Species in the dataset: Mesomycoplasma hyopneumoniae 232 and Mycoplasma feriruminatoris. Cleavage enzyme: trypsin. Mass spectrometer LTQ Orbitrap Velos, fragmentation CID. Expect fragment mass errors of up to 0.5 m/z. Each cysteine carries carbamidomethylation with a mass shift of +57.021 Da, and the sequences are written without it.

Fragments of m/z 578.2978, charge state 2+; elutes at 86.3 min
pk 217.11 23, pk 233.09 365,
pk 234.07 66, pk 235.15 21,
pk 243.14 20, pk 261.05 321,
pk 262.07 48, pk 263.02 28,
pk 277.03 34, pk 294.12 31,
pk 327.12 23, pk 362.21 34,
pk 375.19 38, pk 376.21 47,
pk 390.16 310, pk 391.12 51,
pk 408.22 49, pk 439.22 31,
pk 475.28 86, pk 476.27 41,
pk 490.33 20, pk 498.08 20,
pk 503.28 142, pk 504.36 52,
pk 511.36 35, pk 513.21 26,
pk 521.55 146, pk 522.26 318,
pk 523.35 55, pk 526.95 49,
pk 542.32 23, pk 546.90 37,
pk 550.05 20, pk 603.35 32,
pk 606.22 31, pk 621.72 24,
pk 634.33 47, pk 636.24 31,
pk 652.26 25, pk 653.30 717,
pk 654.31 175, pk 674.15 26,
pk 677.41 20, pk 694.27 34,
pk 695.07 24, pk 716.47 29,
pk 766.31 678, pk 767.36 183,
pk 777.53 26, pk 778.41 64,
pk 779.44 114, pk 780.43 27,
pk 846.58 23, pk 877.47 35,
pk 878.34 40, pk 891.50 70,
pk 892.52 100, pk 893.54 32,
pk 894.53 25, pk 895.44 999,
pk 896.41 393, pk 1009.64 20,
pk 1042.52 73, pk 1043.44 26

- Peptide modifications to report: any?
  None to report.

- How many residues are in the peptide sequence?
  Its length is 9 residues.

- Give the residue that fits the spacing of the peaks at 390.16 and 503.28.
  The residue mass of leucine or isoleucine (L/I) is 113.08, which matches the gap of 113.12.

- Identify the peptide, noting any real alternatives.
  1) LFEIMNNFK 99%

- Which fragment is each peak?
  895.44 y7 | 653.30 y5 | 766.31 y6 | 896.41 y7 iso1 | 233.09 a2 | 261.05 b2 | 522.26 y4 | 390.16 b3 | 767.36 y6 iso1 | 654.31 y5 iso1 | 521.55 y8²⁺ | 503.28 b4 | 475.28 a4 | 1042.52 y8 | 523.35 y4 iso1 | 504.36 b4 iso1 | 408.22 y3 | 634.33 b5 | 877.47 y7-H2O | 362.21 a3 | 294.12 y2 | 636.24 y5-NH3 | 1043.44 y8 iso1 | 327.12 y5²⁺ | 243.14 b2-H2O